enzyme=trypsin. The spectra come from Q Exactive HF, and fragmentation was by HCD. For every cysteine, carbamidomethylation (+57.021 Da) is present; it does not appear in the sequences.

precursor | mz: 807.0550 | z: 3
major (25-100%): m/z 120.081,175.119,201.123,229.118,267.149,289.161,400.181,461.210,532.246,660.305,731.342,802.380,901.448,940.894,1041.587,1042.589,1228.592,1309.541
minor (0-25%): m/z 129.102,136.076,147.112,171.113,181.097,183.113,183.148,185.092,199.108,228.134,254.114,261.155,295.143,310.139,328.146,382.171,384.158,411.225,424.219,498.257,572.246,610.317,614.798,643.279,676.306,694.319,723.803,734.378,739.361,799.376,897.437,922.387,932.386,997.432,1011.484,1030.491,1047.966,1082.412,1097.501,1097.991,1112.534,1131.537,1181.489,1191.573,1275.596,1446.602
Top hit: FFPSSQPIEGTPTEVAAQAGDNR
Match probability: 0.99
Other possibilities: -
Modified residues: none
Chemical formula: C105H159N29O37
Precursor mass error: -0.8 ppm
Bonds covered: 13 of 22
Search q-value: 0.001
Stretches of unproven order: P3-Q6, P7-T11, G20-D21
Fragment matches: immonium F = 120.081, int(VA) = 171.113, y1 = 175.119, int(TP-H2O) = 181.097, int(PS) = 185.092, int(TP) = 199.108, a2 = 267.149, y2 = 289.161, b2 = 295.143, int(PSSQ) = 400.181, y4 = 461.210, int(PIEGT) = 498.257, y5 = 532.246, int(PSSQPI) = 610.317, y12++ = 614.798, y6-NH3 = 643.279, y6 = 660.305, b6-H2O = 676.306, b6 = 694.319, y7 = 731.342, y8 = 802.380, y9 = 901.448, y10 = 1030.491, y11 = 1131.537, b11 = 1191.573, y12 = 1228.592
Likely co-fragmented peptide: VEVTLPSSYHGAVCGLCGNMDR, charge 3, m/z 808.04; its peaks: b2 = 229.118, y8 = 922.387, y9 = 1082.412, y10 = 1181.489, y12 = 1309.541, y13 = 1446.602